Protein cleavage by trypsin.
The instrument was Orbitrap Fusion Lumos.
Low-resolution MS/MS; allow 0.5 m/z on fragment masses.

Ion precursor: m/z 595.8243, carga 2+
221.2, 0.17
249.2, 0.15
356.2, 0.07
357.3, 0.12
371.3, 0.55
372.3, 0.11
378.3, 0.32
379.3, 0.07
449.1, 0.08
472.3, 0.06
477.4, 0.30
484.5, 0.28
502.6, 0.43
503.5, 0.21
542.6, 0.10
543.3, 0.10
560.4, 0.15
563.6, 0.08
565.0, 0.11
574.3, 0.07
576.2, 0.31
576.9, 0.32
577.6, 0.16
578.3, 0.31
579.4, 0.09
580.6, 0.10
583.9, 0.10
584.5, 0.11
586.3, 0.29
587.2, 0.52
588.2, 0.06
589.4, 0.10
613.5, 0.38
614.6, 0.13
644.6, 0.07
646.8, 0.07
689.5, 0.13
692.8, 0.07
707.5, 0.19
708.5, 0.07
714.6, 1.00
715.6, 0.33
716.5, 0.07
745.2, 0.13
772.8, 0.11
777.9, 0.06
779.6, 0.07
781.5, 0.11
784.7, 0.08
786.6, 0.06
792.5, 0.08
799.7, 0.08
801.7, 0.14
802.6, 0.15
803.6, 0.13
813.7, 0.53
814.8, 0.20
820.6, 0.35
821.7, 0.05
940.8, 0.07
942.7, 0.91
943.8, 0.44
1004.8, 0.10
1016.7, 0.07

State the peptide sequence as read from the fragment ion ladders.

The precursor sits at m/z 595.8243 with charge 2+, so the neutral mass is 1189.634 Da.

y series, C-terminal residue first, counted from water plus a proton (19.018):
y? 371.3: +352.3 = an open gap
y? 484.5: +113.2 = L/I
y? 613.5: +129.0 = E
y? 714.6: +101.1 = T
y? 813.7: +99.1 = V
y? 942.7: +129.0 = E
From the last y ion up to MH+: 247.9 = perhaps F + T, or M(+15.99) + T (order unknown)

b series from the N-terminal end, starting value H+ (1.007):
b2 249.2: +248.2 = perhaps F + T, or M(+15.99) + T (order unknown)
b3 378.3: +129.1 = E
b4 477.4: +99.1 = V
b5 578.3: +100.9 = T
b6 707.5: +129.2 = E
b7 820.6: +113.1 = L/I
b9 1016.7: +196.1 = perhaps P + V (order unknown)
From the final b ion to the full peptide (MH+, water subtracted): 155.9 = R

What the steps support is [248.2]EVTEL[196.1]R; they leave the rest open. Leu and Ile weigh the same, so both are written L.

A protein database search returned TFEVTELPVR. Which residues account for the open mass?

TF accounts for the 248.2 gap (calc. 248.116).
PV accounts for the 196.1 gap (calc. 196.121).
The peptide's calculated mass is 1189.634 Da.

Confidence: secure, 99%
Fragment annotation:
a2 221.2
b2 249.2
y3 371.3
y3 isotope 372.3
b3 378.3
b3 isotope 379.3
b4 477.4
y4 484.5
b5-H2O 560.4
b5 578.3
b5 isotope 579.4
precursor-H2O++ 587.2
y5 613.5
y5 isotope 614.6
b6-H2O 689.5
b6 707.5
b6 isotope 708.5
y6 714.6
y6 isotope 715.6
a7 792.5
b7-H2O 802.6
y7 813.7
y7 isotope 814.8
b7 820.6
b7 isotope 821.7
y8 942.7
y8 isotope 943.8
b9 1016.7